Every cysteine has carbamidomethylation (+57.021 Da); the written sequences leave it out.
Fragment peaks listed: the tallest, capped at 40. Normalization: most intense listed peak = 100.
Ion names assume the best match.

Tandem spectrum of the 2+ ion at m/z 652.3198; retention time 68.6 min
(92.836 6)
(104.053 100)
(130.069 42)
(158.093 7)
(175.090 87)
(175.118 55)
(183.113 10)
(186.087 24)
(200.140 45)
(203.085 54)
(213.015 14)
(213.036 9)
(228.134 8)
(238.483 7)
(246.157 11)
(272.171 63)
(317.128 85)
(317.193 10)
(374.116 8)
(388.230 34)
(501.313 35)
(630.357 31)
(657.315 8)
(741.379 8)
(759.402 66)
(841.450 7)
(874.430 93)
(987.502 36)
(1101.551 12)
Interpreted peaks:
175.12: y1 +R
246.16: y2 +A
317.19: y3 +A
388.23: y4 +A
501.31: y5 +L
630.36: y6 +E
759.40: y7 +E
874.43: y8 +D
987.50: y9 +L
1101.55: y10 +N
203.09: b2 +MA
317.13: b3 +N
158.09: y1-NH3
741.38: y7-H2O
175.09: a2
186.09: int. AN
200.14: int. NL-CO
228.13: int. NL
374.12: int. DEE
104.05: imm. M
Proposed peptides:
* MANLDEELAAAR (prob. 99%)
Mass error: +1.0 ppm
Intensity explained: 83%
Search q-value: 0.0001
Order not fixed by the main ion series: M1-A2

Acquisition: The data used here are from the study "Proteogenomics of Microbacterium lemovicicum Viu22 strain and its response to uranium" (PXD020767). Species: Microbacterium sp. LEw-1055. The sample: strain: Viu22. enzyme=trypsin. Instrument = Q Exactive HF.